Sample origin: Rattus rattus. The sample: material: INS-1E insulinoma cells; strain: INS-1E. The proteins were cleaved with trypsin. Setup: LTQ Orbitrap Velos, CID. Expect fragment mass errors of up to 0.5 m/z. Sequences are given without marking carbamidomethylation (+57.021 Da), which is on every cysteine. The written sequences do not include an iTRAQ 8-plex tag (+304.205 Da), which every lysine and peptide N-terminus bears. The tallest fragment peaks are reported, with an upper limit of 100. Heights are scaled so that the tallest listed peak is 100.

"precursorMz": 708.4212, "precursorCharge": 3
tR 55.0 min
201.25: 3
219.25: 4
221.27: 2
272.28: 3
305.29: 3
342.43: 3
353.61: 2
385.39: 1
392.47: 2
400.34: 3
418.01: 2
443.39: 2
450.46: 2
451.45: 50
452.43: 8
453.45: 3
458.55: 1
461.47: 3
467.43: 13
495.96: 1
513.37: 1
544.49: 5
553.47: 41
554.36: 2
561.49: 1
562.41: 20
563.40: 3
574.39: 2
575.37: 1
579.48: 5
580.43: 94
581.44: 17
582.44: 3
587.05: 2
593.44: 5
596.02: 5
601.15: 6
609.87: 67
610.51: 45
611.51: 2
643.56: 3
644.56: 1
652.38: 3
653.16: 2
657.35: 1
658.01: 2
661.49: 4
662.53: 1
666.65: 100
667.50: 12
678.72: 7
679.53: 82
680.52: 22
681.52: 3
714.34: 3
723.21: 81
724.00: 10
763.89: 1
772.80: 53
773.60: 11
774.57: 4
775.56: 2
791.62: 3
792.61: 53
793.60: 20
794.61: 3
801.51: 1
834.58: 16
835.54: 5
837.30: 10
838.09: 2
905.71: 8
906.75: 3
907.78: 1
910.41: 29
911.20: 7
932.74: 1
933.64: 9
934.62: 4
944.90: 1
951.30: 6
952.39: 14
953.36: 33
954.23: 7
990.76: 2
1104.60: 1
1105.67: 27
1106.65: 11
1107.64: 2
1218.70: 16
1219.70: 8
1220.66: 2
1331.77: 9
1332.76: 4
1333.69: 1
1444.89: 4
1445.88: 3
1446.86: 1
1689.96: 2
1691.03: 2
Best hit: SSNIQVGDLILVEK
Posterior probability: 0.99
Mods: only the fixed ones | Chemical formula: C80[13C]14H163N23[15N]2O29 | Calculated mass: 2122.2459 Da | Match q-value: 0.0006
Marked peaks:
- b1, 392.47
- y1, 451.45
- y1 isotope, 452.43
- b6^2+, 467.43
- b8-H2O^2+, 544.49
- b8^2+, 553.47
- y2-H2O, 562.41
- y2, 580.43
- y2 isotope, 581.44
- b3, 593.44
- y8^2+, 596.02
- b9^2+, 609.87
- y3-H2O, 661.49
- y3-H2O isotope, 662.53
- b10^2+, 666.65
- y3, 679.53
- y3 isotope, 680.52
- b11^2+, 723.21
- b12^2+, 772.80
- y4, 792.61
- y4 isotope, 793.60
- b5, 834.58
- b5 isotope, 835.54
- b13^2+, 837.30
- y5, 905.71
- y5 isotope, 906.75
- b6, 933.64
- b6 isotope, 934.62
- b8, 1105.67
- b8 isotope, 1106.65
- b9, 1218.70
- b9 isotope, 1219.70
- b10, 1331.77
- b10 isotope, 1332.76
- b11, 1444.89
- b11 isotope, 1445.88